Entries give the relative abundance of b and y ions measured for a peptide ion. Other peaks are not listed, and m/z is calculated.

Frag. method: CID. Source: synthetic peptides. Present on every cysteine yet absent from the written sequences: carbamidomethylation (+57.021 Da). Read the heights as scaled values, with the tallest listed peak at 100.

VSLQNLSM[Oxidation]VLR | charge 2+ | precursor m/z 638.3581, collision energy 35
288.203	13	y2
300.192	1	b3
311.173	1	y5^2+
387.271	17	y3
428.250	10	b4
488.766	16	y8^2+
534.307	17	y4
542.293	7	b5
545.308	61	y9^2+
588.824	12	y10^2+
621.339	100	y5
655.377	14	b6
734.423	28	y6
742.409	3	b7
848.466	68	y7
889.445	7	b8
976.524	26	y8
988.513	9	b9
1089.609	5	y9
1101.597	20	b10
1176.641	2	y10

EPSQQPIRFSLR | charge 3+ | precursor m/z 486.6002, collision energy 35
227.103	2	b2
288.203	1	y2
339.706	26	y5^2+
375.235	2	y3
396.248	5	y6^2+
442.193	1	b4
444.774	76	y7^2+
468.749	48	b8^2+
508.804	100	y8^2+
522.303	5	y4
572.833	7	y9^2+
616.349	25	y10^2+
664.875	1	y11^2+

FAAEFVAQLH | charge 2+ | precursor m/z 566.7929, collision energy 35
219.113	28	b2
269.161	11	y2
290.150	17	b3
357.700	3	y6^2+
397.219	29	y3
419.193	34	b4
457.740	16	y8^2+
468.257	80	y4
493.259	2	y9^2+
665.329	47	b6
714.393	100	y6
736.366	26	b7
843.436	37	y7
864.425	10	b8
914.473	81	y8
977.509	13	b9
985.510	5	y9

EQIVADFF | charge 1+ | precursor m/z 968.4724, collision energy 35
371.193	3	b3
428.182	1	y3
470.261	6	b4
499.219	1	y4
541.298	6	b5
598.287	11	y5
656.325	16	b6
711.371	7	y6
803.393	100	b7

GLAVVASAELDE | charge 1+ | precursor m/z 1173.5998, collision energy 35
440.287	4	b5
511.324	11	b6
598.356	5	b7
663.283	7	y6
669.393	12	b8
734.320	16	y7
798.436	50	b9
833.389	9	y8
911.520	69	b10
1026.547	100	b11
1116.578	1	y11

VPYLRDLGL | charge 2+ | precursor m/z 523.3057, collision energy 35
189.123	2	y2
197.128	4	b2
360.192	2	b3
372.706	1	b6^2+
425.245	11	y7^2+
429.248	4	b7^2+
457.758	5	b8^2+
473.771	100	y8^2+
573.336	6	y5
629.377	1	b5
686.420	7	y6
744.404	2	b6
849.483	19	y7
857.488	4	b7
914.509	2	b8
946.536	5	y8

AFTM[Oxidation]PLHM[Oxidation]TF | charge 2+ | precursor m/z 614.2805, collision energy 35
219.113	6	b2
267.134	5	y2
320.160	14	b3
381.186	2	y6^2+
414.169	11	y3
454.704	2	y7^2+
467.196	25	b4
481.217	2	b8^2+
505.228	74	y8^2+
531.741	68	b9^2+
551.228	38	y4
564.249	8	b5
578.762	8	y9^2+
664.312	2	y5
677.333	18	b6
761.365	100	y6
814.392	9	b7
908.400	21	y7
961.427	6	b8
1009.448	26	y8
1062.475	6	b9

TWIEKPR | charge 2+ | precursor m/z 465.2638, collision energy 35
272.172	9	y2
288.134	55	b2
321.700	11	y5^2+
400.267	17	y3
401.218	10	b3
414.740	13	y6^2+
529.309	38	y4
530.261	15	b4
642.393	100	y5

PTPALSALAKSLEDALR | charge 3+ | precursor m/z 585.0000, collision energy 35
199.108	4	b2
359.240	2	y3
519.303	36	b11^2+
567.314	2	b6
637.359	2	y12^2+
638.351	1	b7
693.901	2	y13^2+
729.420	2	y14^2+
777.946	100	y15^2+
803.426	2	y7
828.470	3	y16^2+

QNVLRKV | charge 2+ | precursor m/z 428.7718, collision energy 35
243.109	33	b2
246.181	18	y2
258.187	9	y4^2+
306.185	12	b5^2+
307.721	9	y5^2+
342.177	58	b3
364.742	42	y6^2+
370.232	48	b6^2+
402.282	76	y3
455.261	6	b4
515.366	100	y4
611.362	12	b5
614.435	73	y5
728.478	15	y6
739.457	6	b6

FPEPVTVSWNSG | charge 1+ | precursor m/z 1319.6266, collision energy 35
374.171	3	b3
463.194	3	y4
471.224	3	b4
550.226	6	y5
570.292	23	b5
649.294	3	y6
671.340	10	b6
750.342	9	y7
770.408	83	b7
857.440	20	b8
946.463	100	y9
1043.520	37	b9
1075.505	12	y10
1157.563	53	b10
1172.558	21	y11
1244.595	42	b11

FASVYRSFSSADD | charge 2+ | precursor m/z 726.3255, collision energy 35
219.113	3	b2
249.072	10	y2
306.145	3	b3
320.109	5	y3
405.213	3	b4
407.141	6	y4
479.743	2	b8^2+
494.173	16	y5
523.259	4	b9^2+
524.223	3	y9^2+
566.775	6	b10^2+
568.277	3	b5
602.293	9	b11^2+
617.273	8	y11^2+
641.241	6	y6
652.791	3	y12^2+
659.807	100	b12^2+
811.410	9	b7
884.374	11	y8
958.478	38	b8
1045.510	27	b9
1047.438	29	y9
1132.542	15	b10
1146.506	5	y10
1203.579	18	b11
1233.538	14	y11

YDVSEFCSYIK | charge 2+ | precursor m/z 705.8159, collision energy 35
260.197	10	y2
279.098	27	b2
378.166	14	b3
409.199	1	y6^2+
423.260	12	y3
465.198	7	b4
473.721	2	y7^2+
510.292	22	y4
517.237	4	y8^2+
566.771	22	y9^2+
594.241	18	b5
624.284	7	y10^2+
670.323	38	y5
741.309	10	b6
817.391	77	y6
901.340	11	b7
946.434	38	y7
988.372	7	b8
1033.466	100	y8
1132.534	40	y9
1151.435	14	b9
1247.561	7	y10
1264.519	20	b10

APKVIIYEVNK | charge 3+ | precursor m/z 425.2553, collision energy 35
255.176	2	b5^2+
261.156	1	y2
311.718	24	b6^2+
326.669	44	y5^2+
360.224	14	y3
383.211	13	y6^2+
393.250	12	b7^2+
396.261	3	b4
457.771	10	b8^2+
489.267	23	y4
507.305	100	b9^2+
509.345	33	b5
553.334	6	y9^2+
564.327	3	b10^2+
601.861	6	y10^2+
622.429	25	b6
652.330	51	y5
765.414	3	y6
785.492	1	b7